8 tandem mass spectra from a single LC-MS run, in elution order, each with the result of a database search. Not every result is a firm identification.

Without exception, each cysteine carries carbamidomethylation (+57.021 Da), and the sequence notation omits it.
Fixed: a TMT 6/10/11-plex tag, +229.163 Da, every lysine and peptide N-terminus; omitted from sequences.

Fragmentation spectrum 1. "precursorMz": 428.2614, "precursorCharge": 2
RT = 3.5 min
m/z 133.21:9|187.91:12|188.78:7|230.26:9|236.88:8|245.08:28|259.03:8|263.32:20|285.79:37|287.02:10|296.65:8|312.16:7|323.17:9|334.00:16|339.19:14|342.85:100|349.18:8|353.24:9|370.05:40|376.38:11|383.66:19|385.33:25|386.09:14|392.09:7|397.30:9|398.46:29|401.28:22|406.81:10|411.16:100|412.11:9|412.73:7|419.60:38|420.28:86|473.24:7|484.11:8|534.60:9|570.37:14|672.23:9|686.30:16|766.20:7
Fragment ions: nothing assigned
Best match: unknown
Neutral mass: 854.508 Da

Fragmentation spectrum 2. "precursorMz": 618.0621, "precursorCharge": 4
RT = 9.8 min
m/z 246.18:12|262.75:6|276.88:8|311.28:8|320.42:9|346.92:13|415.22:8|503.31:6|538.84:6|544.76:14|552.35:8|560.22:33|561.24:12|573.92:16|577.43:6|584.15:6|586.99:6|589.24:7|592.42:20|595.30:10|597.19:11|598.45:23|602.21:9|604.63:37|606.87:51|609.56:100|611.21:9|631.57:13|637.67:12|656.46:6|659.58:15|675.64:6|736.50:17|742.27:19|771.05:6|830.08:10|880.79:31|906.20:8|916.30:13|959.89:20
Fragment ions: nothing assigned
Best match: no confident match
Neutral mass: 2468.219 Da

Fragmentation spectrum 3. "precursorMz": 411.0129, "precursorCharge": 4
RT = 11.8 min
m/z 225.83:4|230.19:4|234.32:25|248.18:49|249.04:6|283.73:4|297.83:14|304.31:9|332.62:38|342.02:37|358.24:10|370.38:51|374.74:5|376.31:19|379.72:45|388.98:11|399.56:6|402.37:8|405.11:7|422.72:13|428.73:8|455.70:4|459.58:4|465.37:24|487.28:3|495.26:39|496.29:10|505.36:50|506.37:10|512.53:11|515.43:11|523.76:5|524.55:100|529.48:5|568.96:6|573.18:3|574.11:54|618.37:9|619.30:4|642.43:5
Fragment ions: nothing assigned
Best match: none found
Neutral mass: 1640.022 Da

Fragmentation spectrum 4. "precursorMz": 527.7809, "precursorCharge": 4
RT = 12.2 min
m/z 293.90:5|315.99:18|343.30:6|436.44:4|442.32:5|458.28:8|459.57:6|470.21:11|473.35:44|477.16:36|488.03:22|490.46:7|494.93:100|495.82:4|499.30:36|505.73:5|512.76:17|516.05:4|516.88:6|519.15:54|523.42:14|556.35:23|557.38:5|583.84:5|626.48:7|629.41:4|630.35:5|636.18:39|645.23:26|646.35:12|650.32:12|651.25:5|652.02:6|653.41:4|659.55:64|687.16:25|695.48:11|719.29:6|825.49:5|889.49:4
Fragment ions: nothing assigned
Best match: no reliable match
Neutral mass: 2107.094 Da

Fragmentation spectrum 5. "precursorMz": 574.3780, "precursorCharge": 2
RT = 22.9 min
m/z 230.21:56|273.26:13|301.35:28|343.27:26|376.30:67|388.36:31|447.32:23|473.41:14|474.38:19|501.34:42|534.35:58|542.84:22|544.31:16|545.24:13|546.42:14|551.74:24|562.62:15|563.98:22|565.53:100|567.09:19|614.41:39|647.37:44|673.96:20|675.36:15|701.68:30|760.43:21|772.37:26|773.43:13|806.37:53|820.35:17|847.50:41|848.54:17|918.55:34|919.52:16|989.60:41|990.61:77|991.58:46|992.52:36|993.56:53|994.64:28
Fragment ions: prec-H2O++ at 565.53, y1 at 376.30, y3 at 534.35, y4 at 647.37, b3 at 501.34, y6 at 847.50, b4 at 614.41, b2 at 388.36, b5 at 701.68, b1 at 301.35, b6 at 772.37, y2 at 447.32, y5 at 760.43, y6 iso1 at 848.54, a3 at 473.41, a1 at 273.26, b6 iso1 at 773.43
Best match: ASLLSAK - strong, 90%
Neutral mass: 1146.741 Da

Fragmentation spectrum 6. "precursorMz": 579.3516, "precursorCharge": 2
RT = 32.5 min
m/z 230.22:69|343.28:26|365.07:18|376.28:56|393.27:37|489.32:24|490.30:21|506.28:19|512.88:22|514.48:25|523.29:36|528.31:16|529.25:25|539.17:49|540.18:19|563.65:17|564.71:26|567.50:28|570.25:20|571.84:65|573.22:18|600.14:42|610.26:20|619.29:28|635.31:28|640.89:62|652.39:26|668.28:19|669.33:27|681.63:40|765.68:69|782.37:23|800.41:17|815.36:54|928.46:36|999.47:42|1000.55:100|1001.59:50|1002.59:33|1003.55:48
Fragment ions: nothing assigned
Best match: unknown
Neutral mass: 1156.689 Da

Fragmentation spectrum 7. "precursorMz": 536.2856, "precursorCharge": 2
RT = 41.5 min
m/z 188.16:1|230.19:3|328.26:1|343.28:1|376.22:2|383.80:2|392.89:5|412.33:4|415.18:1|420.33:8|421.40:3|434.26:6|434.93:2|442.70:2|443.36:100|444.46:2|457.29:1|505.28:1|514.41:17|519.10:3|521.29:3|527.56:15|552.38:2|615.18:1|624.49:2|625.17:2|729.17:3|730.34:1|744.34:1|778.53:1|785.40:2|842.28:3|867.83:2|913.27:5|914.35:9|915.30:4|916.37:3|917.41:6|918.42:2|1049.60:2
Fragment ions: nothing assigned
Best match: no reliable match
Neutral mass: 1070.557 Da

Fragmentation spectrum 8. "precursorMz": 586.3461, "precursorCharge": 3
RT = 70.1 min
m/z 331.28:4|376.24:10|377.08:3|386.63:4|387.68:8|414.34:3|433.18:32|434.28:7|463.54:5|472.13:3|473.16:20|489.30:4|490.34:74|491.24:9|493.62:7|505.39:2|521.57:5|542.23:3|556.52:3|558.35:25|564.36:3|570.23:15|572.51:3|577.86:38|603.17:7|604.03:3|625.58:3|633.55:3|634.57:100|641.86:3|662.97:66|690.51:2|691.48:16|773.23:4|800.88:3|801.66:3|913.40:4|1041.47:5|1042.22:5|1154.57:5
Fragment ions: b9++ at 634.57, y3 at 490.34, b10++ at 662.97, b8++ at 577.86, y2 at 433.18, y3-NH3 or a3 at 473.16, b11++ at 691.48, y1 at 376.24, y3 iso1 at 491.24, y2 iso1 at 434.28, b8 at 1154.57, b7 at 1041.47, y1 iso1 at 377.08
Best match: SALYYVDLIGGK - strong, 90%
Neutral mass: 1756.016 Da

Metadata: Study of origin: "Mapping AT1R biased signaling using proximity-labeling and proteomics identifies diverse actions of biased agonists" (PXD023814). The sample under study is from Homo sapiens. Sample conditions: material: cells (streptavidin-enriched proximity-labeled proteins); genotype: doxycycline-inducible AT1R-APEX overexpression; extract: biotin-streptavidin enrichment; method: TMT multiplexed labeling, Orbitrap. The proteins had been digested by trypsin. The fragments were produced by CID. Fragment m/z values are accurate only to about 0.5.